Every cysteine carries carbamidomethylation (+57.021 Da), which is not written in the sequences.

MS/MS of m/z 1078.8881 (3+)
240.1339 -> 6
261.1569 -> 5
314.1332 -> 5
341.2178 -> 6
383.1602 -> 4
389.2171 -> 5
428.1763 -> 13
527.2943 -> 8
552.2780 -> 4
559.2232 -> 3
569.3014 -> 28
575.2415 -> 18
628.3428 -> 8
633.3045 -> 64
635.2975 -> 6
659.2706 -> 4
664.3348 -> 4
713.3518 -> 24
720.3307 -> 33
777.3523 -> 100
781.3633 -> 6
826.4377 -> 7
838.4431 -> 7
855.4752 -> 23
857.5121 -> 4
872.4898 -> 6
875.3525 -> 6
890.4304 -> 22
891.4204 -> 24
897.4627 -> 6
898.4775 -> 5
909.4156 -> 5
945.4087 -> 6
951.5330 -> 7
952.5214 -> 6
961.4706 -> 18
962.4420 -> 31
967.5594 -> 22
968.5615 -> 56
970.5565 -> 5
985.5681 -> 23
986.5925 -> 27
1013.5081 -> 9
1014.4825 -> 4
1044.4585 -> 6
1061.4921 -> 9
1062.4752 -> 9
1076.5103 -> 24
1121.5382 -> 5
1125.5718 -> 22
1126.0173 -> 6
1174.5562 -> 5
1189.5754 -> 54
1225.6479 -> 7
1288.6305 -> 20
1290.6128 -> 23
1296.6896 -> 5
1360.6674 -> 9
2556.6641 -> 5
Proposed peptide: QKQFINLIPSENFTSQAVLDALGSPM(ox)QNK
Confidence in the match: 0.90
Modified residues: oxidation on M26 | Theoretical neutral mass: 3233.6391 Da | Precursor mass error: +1.1 ppm | Explained intensity: 66% | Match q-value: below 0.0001 | Organism: Sordaria macrospora | Order taken from the database: Q1-L7, P9-A17, P25-M26, N28-K29
Assignments:
y2+: 261.1569
y3+: 389.2171
y5+: 633.3045
y6+: 720.3307
y7+: 777.3523
y8+: 890.4304
y9+: 961.4706
y10+: 1076.5103
y11+: 1189.5754
y12+: 1288.6305
b7+: 872.4898
b8+: 985.5681
y5-CH4SO+: 569.3014
y7-CH4SO+: 713.3518
y8-CH4SO+: 826.4377
b2-NH3+: 240.1339
b5-NH3+: 628.3428
b7-NH3+: 855.4752
b8-H2O+: 967.5594
b8-NH3+: 968.5615
internal-PSE: 314.1332
internal-INL: 341.2178
internal-PSEN: 428.1763
internal-PSENF: 575.2415

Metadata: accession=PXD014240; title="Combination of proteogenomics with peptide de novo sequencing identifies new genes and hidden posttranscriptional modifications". Derived from Sordaria macrospora. The sample: strain: R19027 (wild type); genotype: wild type; genome: PRJNA391581; material: mycelium; time: 7 days; medium: BMM liquid medium; method: trypsin digestion, pH 8. Enzyme: trypsin.